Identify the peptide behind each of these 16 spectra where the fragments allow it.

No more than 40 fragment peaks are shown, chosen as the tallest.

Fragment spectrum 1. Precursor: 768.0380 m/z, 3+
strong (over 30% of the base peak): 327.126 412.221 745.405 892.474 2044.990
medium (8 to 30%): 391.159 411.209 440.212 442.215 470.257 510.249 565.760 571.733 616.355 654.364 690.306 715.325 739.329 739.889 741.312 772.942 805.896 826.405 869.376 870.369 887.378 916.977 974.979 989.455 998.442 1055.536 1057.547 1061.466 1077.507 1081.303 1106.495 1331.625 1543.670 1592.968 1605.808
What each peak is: -
Possible identities: no reliable match

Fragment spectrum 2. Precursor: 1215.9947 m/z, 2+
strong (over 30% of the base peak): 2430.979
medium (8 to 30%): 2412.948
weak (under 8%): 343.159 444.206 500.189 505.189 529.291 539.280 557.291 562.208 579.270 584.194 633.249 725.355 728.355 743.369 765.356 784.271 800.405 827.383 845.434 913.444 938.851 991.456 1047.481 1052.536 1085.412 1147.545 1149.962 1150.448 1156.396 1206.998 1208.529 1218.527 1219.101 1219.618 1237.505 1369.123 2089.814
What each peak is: 343.159 b(3); 444.206 b(4); 505.189 y(5); 539.280 b(5)-H2O; 557.291 b(5); 562.208 y(6); 633.249 y(7); 725.355 b(6)-H2O; 743.369 b(6); 784.271 y(8); 827.383 b(7)-NH3; 913.444 b(8)-H2O; 1156.396 y(12); 1206.998 p-H2O^2; 2430.979 p
Possible identities:
* DNLTLWTSDTQGDEAEAGEGGEN and a sodium ion in place of a proton (+21.982 Da), position not fixed by the fragments, 40%

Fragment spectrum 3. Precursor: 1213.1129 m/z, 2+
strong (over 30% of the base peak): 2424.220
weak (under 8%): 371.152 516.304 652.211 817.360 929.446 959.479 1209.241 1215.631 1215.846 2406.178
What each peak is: 516.304 y(4); 2424.220 p
Possible identities:
* ELLVDC(cam)YKPTEAFINDLLDR via the M+1 peak, 45%

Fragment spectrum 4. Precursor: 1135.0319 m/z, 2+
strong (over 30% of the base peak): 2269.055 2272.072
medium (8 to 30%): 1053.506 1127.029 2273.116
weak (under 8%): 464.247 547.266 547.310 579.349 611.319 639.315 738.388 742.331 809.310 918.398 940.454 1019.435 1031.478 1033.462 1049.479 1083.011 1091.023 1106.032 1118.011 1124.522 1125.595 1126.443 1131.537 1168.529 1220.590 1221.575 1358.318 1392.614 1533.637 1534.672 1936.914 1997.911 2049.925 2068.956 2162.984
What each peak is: 547.310 y(5); 918.398 b(8)-H2O; 1031.478 b(9)-H2O; 1049.479 b(9); 1053.506 y(19)^2; 1220.590 y(11); 2049.925 b(18)-NH3; 2162.984 b(19)-NH3; 2269.055 p
Possible identities:
* YADLTEDQLPSC(cam)ESLKDTIA, 60%

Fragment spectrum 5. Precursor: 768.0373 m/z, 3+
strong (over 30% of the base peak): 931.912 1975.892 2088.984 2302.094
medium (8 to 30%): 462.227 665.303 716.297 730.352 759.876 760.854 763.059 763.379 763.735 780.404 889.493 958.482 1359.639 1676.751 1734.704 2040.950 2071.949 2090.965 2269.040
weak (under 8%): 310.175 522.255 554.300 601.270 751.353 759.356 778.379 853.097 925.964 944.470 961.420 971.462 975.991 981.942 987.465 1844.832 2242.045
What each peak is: -
Possible identities: unassigned

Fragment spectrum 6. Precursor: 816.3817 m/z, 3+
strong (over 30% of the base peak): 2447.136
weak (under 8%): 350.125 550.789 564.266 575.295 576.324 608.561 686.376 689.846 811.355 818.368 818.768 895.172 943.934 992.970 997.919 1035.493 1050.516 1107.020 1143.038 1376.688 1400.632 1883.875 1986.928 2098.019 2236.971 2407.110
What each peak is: 564.266 b(5); 686.376 y(6)-NH3; 992.970 y(17)^2; 1107.020 y(19)^2; 1376.688 y(12); 1883.875 y(16); 2098.019 y(18); 2447.136 p
Possible identities:
* YADLTEDQLPSC(cam)ESLKDTIAR plus a sodium ion in place of a proton (+21.982 Da), site not determined, 40%

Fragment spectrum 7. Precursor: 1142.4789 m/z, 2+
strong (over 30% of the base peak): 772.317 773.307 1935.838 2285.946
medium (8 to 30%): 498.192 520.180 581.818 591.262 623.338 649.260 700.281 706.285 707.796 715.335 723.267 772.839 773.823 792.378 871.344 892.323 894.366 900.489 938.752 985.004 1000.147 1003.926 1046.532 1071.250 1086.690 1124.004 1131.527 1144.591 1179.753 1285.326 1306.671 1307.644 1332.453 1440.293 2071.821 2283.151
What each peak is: 892.323 y(7); 2071.821 y(17)
Possible identities:
* LVESEC(cam)C(cam)QSSLVEMIFSED + a sodium ion in place of a proton (+21.982 Da) (site open), 40%

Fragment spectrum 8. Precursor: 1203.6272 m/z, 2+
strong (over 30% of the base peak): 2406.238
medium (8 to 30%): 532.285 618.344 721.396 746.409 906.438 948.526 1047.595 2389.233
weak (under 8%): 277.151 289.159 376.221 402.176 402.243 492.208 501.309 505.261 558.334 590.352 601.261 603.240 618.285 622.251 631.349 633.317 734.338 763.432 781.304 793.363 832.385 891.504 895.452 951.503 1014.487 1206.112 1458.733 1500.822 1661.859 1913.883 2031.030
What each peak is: 277.151 b(2); 289.159 y(2); 376.221 b(3); 402.176 int. IQC(cam); 402.243 y(3); 501.309 y(4); 505.261 b(4); 558.334 y(5); 590.352 a(5); 618.344 b(5); 721.396 y(6); 746.409 b(6); 891.504 y(8); 906.438 b(7); 948.526 y(9); 951.503 y(17)^2; 1047.595 y(10); 1458.733 b(12); 1500.822 y(14); 2031.030 y(18); 2406.238 p
Possible identities:
* YLVEIQC(cam)PEQVVGGIYGVLNR, 99%
PTMs: carbamidomethylation on C7
Bond coverage: 14 of 20
Order not fixed by the main ion series: Y1-L2, P8-V11, G14-I15, N20-R21

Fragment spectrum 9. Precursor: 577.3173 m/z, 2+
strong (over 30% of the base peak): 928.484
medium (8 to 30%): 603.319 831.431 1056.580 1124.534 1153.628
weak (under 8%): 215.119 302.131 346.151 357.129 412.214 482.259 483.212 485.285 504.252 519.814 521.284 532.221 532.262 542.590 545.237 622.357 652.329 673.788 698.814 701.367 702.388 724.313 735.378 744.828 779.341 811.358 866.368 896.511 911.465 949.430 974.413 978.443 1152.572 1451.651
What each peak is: 603.319 y(5); 622.357 b(6); 702.388 y(6); 831.431 y(7); 911.465 y(8)-NH3; 928.484 y(8); 1056.580 y(9); 1153.628 p
Possible identities:
* PKPEVAQQTR, 99%
PTMs: none
Bond coverage: 6 of 9
Order not fixed by the main ion series: Q7-R10

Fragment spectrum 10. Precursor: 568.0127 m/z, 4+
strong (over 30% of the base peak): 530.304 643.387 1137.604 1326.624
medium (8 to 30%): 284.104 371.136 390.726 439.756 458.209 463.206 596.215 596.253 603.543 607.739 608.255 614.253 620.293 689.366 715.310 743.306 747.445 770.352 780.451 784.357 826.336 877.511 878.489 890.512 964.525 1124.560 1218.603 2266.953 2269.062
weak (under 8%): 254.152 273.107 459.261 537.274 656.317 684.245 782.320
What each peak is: 371.136 b(3)-H2O; 390.726 y(7)^2; 459.261 y(4); 463.206 b(8)-H2O^2; 530.304 y(5); 596.253 b(5)-H2O; 614.253 b(5); 620.293 y(11)^2; 643.387 y(6); 715.310 a(6); 743.306 b(6); 780.451 y(7); 826.336 b(7)-H2O; 877.511 y(8); 964.525 y(9); 1124.560 y(10); 1326.624 y(12)
Possible identities:
* QMEKD(-h2o)ETVSDC(cam)SPHIANIGR, 40%
* QME(-h2o)KDETVSDC(cam)SPHIANIGR, 30%
* QMEKDET(-h2o)VSDC(cam)SPHIANIGR, 10%
* QMEKDE(-h2o)TVSDC(cam)SPHIANIGR, 5%

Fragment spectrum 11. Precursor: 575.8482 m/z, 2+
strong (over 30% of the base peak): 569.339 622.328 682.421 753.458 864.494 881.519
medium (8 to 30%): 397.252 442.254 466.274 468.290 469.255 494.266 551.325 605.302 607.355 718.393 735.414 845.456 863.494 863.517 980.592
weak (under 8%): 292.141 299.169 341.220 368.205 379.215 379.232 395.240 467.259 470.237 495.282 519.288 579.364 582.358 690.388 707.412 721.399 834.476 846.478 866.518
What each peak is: 299.169 int. VQA; 341.220 int. LVQ; 397.252 y(3); 468.290 y(4); 551.325 y(5)-H2O; 569.339 y(5); 582.358 b(6); 682.421 y(6); 753.458 y(7); 864.494 y(8)-NH3; 881.519 y(8); 980.592 y(9)
Possible identities:
* GLVQALTAHLK, 99%
PTMs: none
Bond coverage: 7 of 10
Order not fixed by the main ion series: G1-L2, H9-K11

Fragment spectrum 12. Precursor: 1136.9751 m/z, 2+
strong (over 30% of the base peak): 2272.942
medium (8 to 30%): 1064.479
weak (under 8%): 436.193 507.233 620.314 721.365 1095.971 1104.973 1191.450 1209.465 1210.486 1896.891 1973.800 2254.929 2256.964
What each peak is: 436.193 y(3); 507.233 y(4); 620.314 y(5); 721.365 y(6); 1064.479 y(10); 1104.973 p-CH4SO^2; 1191.450 b(11)-H2O; 1209.465 b(11); 1973.800 y(18); 2272.942 p
Possible identities:
* EGIC(cam)GSC(cam)AM(ox)NIN(deam)GGNTLAC(cam)TR, 70%
* EGIC(cam)GSC(cam)AM(ox)NINGGN(deam)TLAC(cam)TR, 20%

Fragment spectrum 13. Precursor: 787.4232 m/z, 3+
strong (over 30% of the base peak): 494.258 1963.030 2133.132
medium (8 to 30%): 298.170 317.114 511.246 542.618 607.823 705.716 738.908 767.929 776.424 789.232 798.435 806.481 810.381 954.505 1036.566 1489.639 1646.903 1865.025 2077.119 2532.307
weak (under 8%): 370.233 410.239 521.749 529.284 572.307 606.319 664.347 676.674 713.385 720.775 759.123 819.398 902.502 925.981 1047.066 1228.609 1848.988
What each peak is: 494.258 y(4); 738.908 y(13)^2; 806.481 y(7); 1036.566 y(9); 1646.903 y(15); 1848.988 y(17); 1963.030 y(19); 2133.132 y(21)
Possible identities:
* NIGIGGSDLGPLMVTEALKPYSK, 90%
PTMs: none
Bond coverage: 8 of 22
Order not fixed by the main ion series: N1-I2, G3-I4, S7-D8, L9-G10, P11-V14, T15-E16, A17-K19, P20-K23

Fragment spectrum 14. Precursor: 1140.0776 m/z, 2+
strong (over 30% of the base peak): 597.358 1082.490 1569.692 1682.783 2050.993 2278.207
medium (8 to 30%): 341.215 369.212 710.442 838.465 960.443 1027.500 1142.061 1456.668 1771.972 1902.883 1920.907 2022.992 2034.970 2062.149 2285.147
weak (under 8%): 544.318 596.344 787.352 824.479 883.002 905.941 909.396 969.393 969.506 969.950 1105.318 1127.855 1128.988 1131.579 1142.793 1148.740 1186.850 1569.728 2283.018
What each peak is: 341.215 int. LNL; 369.212 int. LPTG; 597.358 y(6); 710.442 y(7); 824.479 y(8); 960.443 b(18)-H2O^2; 969.393 b(9); 1082.490 b(10); 1569.692 b(14); 1682.783 b(15); 2022.992 a(19); 2050.993 b(19)
Possible identities:
* HLEGMSDQAIMELNLPTGIPI, 90%
PTMs: none
Bond coverage: 6 of 20
Order not fixed by the main ion series: H1-A9, M11-L13, P16-I19, P20-I21

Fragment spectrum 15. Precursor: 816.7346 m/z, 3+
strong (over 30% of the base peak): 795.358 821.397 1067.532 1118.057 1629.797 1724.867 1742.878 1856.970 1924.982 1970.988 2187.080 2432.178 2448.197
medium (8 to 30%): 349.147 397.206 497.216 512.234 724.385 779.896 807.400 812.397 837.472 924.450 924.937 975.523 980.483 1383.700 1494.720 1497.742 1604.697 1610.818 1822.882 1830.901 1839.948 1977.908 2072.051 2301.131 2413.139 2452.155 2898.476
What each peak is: 349.147 a(3); 397.206 y(3); 512.234 y(4); 724.385 y(6); 837.472 y(7); 1383.700 y(12); 1497.742 y(13); 1610.818 y(14); 1724.867 y(15); 1924.982 y(17); 2072.051 y(18); 2301.131 y(20); 2448.197 p
Possible identities:
* FN(deam)NFSLNLNTNHGHILVDYSK, 60%
* FNN(deam)FSLNLNTNHGHILVDYSK, 25%
* FNNFSLNLNTNHGHILVDYSK via the M+1 peak, 5%

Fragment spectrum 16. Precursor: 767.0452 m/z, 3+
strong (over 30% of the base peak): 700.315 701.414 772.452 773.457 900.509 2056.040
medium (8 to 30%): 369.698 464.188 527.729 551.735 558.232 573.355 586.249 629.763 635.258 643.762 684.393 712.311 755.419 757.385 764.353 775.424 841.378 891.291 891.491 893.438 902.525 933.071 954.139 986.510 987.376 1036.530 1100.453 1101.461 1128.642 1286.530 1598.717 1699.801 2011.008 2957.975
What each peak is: 573.355 y(5); 586.249 b(11)^2; 635.258 b(12)-NH3^2; 643.762 b(12)^2; 684.393 y(6)-NH3; 700.315 b(13)^2; 701.414 y(6); 755.419 y(7)-NH3; 764.353 b(14)^2; 772.452 y(7); 900.509 y(8); 987.376 b(9); 1100.453 b(10); 1101.461 b(10) 13C; 1128.642 y(10); 1286.530 b(12); 1598.717 b(15); 2056.040 y(18)
Possible identities:
* GDASDFHEQIADLQAQIAELK, 90%
PTMs: none
Bond coverage: 9 of 20
Order not fixed by the main ion series: G1-A3, S4-Q9, I17-K21

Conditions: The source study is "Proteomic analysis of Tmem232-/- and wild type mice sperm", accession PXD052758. In terms of species, the sample is from Mus musculus. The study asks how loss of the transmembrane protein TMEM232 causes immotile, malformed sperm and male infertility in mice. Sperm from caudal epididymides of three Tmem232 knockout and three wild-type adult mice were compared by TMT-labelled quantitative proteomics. The peptides result from digestion with trypsin. Analysis was carried out on timsTOF Pro. Multiply charged fragments may be listed at their singly charged m/z, since the data were charge-deconvoluted.